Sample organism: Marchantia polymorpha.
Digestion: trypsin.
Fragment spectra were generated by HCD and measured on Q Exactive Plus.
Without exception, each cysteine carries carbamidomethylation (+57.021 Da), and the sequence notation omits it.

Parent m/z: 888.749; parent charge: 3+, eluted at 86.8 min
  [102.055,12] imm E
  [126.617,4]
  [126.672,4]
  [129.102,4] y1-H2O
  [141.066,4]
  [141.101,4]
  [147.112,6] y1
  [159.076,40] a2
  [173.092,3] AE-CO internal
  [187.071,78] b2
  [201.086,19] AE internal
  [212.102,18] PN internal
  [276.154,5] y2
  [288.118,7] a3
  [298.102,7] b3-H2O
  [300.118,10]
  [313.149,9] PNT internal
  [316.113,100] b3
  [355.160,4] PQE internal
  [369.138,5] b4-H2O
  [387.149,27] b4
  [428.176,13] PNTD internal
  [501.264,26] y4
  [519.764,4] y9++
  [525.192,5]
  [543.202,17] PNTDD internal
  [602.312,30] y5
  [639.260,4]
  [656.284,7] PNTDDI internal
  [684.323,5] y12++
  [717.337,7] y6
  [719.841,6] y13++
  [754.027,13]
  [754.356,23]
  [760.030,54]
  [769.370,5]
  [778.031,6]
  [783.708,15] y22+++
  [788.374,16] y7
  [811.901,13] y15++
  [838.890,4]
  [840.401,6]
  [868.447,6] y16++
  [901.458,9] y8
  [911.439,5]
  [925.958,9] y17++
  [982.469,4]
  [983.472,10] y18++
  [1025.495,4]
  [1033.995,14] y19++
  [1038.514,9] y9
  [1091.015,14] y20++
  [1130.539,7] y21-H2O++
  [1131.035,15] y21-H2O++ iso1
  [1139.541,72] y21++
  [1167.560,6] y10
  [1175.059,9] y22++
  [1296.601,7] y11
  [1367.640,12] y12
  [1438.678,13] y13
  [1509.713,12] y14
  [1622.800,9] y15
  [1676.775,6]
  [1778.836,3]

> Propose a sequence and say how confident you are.
DAEAPNTDDILAAAEEHLADTPQEK
Confidence: firm